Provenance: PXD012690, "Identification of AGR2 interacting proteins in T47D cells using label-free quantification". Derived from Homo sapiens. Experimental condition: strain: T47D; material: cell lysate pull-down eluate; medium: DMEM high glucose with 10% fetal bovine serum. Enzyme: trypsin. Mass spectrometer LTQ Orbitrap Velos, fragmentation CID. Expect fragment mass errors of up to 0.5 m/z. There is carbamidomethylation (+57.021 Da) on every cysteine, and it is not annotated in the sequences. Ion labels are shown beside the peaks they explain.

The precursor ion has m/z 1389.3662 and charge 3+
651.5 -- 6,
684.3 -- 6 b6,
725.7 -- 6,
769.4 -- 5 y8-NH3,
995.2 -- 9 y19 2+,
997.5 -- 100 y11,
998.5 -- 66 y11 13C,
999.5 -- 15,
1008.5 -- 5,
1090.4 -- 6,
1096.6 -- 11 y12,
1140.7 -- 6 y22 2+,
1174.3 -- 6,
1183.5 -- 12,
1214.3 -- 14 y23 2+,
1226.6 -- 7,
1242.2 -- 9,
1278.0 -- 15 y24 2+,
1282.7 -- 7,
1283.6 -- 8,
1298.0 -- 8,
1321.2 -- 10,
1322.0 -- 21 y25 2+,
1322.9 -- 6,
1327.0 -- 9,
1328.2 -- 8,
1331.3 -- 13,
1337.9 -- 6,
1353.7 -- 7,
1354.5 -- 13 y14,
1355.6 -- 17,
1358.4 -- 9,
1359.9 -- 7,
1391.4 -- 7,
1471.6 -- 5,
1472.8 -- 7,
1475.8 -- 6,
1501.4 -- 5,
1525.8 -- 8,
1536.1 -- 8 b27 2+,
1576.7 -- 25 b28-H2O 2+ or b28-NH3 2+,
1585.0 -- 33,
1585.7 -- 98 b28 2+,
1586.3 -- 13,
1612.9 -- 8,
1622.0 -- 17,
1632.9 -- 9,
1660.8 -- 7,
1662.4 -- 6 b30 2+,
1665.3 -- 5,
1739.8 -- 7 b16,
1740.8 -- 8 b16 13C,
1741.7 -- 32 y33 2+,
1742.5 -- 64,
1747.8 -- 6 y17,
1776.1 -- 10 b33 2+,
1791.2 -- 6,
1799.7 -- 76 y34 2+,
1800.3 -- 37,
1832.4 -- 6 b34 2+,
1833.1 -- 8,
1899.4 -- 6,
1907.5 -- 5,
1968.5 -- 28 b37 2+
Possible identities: {"IDNLIDPGSPFLELSQFAGYQLYDN(deam)EEVPGGGIITGIGR": "50%", "IDNLIDPGSPFLELSQFAGYQ(deam)LYDNEEVPGGGIITGIGR": "20%"}
Positional isomers that this scan does not fully resolve.
Precursor neutral mass: 4165.077 Da